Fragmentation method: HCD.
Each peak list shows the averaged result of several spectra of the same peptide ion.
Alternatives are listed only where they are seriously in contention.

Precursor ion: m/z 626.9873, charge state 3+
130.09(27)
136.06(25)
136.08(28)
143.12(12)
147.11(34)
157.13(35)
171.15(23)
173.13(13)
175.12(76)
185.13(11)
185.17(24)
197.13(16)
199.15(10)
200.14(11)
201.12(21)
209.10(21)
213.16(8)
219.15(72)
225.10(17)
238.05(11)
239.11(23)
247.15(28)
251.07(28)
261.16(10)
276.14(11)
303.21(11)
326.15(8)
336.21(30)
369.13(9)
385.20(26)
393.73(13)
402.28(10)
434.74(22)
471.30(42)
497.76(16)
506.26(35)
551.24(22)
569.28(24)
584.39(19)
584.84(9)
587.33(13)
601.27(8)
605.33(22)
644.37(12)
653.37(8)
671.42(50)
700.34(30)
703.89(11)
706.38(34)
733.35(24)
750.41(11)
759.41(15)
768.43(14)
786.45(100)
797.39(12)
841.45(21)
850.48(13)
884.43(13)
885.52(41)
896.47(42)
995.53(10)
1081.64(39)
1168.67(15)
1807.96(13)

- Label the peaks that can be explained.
  171.15 = int(VV-28); 173.13 = int(SI-28); 175.12 = y1; 197.13 = int(PV); 199.15 = int(VV); 201.12 = int(SI); 219.15 = a2; 225.10 = int(HS); 239.11 = int(TH); 247.15 = b2; 276.14 = int(FQ); 303.21 = y2; 326.15 = int(THS); 336.21 = y6-98^2; 385.20 = y6^2; 393.73 = y7-98^2; 402.28 = y3; 471.30 = y4-98; 569.28 = y4; 584.39 = y5-98; 584.84 = y11-98^2; 653.37 = y12-98^2; 671.42 = y6-98; 700.34 = b6; 703.89 = y13-98^2; 786.45 = y7-98; 797.39 = b7; 841.45 = y15-98^2; 884.43 = y7; 885.52 = y8-98; 896.47 = b8; 995.53 = b9; 1081.64 = y10-98; 1168.67 = y11-98

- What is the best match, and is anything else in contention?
  VFQTHSPVVDSIS[Phospho]VKR, 0.99